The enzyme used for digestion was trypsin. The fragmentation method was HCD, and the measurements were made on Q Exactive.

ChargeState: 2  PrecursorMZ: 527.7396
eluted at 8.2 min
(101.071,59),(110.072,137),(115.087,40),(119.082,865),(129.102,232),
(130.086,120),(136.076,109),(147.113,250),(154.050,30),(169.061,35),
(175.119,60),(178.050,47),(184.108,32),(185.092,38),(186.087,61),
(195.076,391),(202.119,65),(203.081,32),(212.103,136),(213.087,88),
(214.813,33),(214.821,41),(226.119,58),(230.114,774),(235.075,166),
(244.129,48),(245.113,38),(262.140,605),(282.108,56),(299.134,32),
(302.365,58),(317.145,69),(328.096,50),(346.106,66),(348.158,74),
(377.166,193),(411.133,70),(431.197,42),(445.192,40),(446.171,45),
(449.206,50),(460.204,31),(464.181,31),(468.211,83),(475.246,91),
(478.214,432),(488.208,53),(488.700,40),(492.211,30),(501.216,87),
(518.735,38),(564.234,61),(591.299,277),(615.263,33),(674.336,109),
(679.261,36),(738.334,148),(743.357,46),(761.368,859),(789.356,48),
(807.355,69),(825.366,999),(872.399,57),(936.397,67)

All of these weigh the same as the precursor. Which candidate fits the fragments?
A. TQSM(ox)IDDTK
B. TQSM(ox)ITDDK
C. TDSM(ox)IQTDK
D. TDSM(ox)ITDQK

Answer: B

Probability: 0.99
Peak identities:
101.071 imm Q
129.102 y(1)-H2O
130.086 y(1)-NH3
147.113 y(1)
202.119 a(2)
212.103 b(2)-H2O
213.087 b(2)-NH3
230.114 b(2)
235.075 internal SM(ox)
244.129 y(2)-H2O
245.113 y(2)-NH3
262.140 y(2)
299.134 b(3)-H2O
317.145 b(3)
348.158 internal SM(ox)I
377.166 y(3)
445.192 internal ITDD
446.171 b(4)-H2O
449.206 internal SM(ox)IT
460.204 y(4)-H2O
464.181 b(4)
468.211 y(8)-H2O++
478.214 y(4)
518.735 parent-H2O++
591.299 y(5)
674.336 y(6)-CH4SO
738.334 y(6)
761.368 y(7)-CH4SO
807.355 y(7)-H2O
825.366 y(7)
936.397 y(8)-NH3